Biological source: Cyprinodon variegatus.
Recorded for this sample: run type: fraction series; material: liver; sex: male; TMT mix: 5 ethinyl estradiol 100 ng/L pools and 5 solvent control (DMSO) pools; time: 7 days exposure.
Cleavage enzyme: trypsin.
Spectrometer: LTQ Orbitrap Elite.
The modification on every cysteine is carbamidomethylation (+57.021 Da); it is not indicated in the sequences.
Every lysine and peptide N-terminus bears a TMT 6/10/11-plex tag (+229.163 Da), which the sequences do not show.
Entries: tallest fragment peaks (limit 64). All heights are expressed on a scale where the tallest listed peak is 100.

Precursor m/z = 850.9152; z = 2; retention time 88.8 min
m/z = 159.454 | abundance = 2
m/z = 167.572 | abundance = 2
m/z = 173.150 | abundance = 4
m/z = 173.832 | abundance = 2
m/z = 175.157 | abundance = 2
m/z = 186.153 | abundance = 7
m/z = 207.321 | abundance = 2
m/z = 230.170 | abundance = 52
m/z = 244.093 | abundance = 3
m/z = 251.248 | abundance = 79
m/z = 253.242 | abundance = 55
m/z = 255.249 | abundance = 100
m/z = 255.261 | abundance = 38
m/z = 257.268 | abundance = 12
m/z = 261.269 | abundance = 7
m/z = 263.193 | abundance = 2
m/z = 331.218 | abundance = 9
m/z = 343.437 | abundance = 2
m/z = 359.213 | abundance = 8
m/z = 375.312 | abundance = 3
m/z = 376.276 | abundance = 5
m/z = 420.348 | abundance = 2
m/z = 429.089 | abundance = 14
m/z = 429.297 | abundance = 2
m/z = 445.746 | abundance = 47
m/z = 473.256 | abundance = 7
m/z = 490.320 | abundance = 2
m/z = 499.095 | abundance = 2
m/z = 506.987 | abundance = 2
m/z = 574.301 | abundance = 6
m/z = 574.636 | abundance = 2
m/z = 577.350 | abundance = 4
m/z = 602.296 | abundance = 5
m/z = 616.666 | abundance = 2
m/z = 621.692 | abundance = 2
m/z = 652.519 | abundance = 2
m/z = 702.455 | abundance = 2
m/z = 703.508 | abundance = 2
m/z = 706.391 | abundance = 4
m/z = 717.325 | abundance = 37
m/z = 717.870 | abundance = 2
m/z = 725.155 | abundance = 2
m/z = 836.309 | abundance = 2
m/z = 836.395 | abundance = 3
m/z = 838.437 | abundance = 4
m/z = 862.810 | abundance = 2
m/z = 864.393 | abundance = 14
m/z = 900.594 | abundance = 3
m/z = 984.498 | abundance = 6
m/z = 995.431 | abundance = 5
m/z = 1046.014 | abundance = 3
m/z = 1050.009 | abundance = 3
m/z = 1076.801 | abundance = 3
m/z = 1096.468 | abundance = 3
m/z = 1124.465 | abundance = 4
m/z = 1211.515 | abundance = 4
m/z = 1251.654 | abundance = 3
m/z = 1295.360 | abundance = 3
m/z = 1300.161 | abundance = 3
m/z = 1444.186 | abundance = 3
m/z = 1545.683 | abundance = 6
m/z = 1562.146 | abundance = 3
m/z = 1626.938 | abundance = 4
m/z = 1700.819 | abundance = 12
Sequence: ENEDFMESNK
ID confidence: 99%
PTMs: only the fixed ones; Calculated monoisotopic mass: 1699.8129 Da; Precursor error: +1.7 ppm; Bond coverage: 9 of 9; Source protein: ferroxidase (A0A3Q2CWC1); Residues: 251-260; Neutral mass: 1699.816 Da; Order taken from the database: none
Fragment assignments: intact tag (230.170) | a1+ (331.218) | b1+ (359.213) | y1+ (376.276) | b2+ (473.256) | y2+ (490.320) | a3+ (574.301) | y3+ (577.350) | b3+ (602.296) | y4+ (706.391) | b4+ (717.325) | a5+ (836.395) | b5+ (864.393) | y6+ (984.498) | b6+ (995.431) | b7+ (1124.465) | b8+ (1211.515) | prec+ (1700.819)